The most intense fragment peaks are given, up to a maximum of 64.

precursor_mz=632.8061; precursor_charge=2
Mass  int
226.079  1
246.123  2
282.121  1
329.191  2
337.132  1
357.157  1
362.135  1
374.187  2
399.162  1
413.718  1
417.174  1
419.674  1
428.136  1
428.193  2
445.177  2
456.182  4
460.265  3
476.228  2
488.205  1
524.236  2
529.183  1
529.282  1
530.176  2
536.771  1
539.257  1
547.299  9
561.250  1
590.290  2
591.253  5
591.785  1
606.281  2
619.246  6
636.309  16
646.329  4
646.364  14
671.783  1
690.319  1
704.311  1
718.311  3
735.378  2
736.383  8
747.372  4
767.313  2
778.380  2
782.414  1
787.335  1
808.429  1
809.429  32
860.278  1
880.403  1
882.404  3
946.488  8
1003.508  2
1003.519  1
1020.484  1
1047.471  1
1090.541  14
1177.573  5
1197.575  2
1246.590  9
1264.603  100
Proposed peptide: SSSGHYVSWVR (99%)
Elemental formula: C56H81N17O17
Theoretical neutral mass: 1263.5996 Da
Precursor mass error: -1.6 ppm
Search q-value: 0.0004
Protein: Ubiquitin carboxyl-terminal hydrolase 14 (Usp14, Q9JMA1)
Position in protein: 430-440
Observed mass: 1263.598 Da
Residues whose order the peaks leave open: W9-R11
Assignments: 460.265 = y_3; 547.299 = y_4; 646.364 = y_5; 809.429 = y_6; 946.488 = y_7; 1003.508 = y_8; 1090.541 = y_9; 1177.573 = y_10; 456.182 = b_5; 619.246 = b_6; 718.311 = b_7; 529.282 = y_4-18; 536.771 = y_9-18^2; 787.335 = b_8-18; 591.253 = a_6; 690.319 = a_7; 1264.603 = prec; 282.121 = SGH internal

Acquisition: Source species: Mus musculus. Conditions of this sample: treatment: proximity-dependent biotinylation of Lima1 interactors; extract: anti-biotin antibody enrichment of biotinylated peptides. Digestion of the proteins employed trypsin. What were the spectra measured on? timsTOF Pro. Processing: isotope clusters collapsed and converted to charge 1; other peaks left as measured.